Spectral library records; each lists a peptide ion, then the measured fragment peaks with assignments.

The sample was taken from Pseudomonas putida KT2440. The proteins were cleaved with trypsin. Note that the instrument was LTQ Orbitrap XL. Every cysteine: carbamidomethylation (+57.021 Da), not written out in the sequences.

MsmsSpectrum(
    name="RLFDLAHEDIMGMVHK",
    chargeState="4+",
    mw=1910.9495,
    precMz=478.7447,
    peak_list=[(235.107, 309, "internal FD-CO"), (237.135, 44, "internal VH"), (263.101, 76, "internal FD"), (266.160, 80, "y2-H2O"), (284.171, 131, "y2"), (383.239, 49, "y3"), (425.194, 28, "internal GMVH"), (427.239, 70, "b7^2"), (491.759, 65, "b8^2"), (532.286, 129, "b4"), (549.272, 999, "b9^2"), (571.300, 257, "y5"), (591.816, 124), (597.304, 124, "b10-NH3^2"), (605.817, 84, "b10^2"), (696.375, 171), (702.342, 13, "y6"), (716.409, 105, "b6")]
)
Posterior probability: 0.99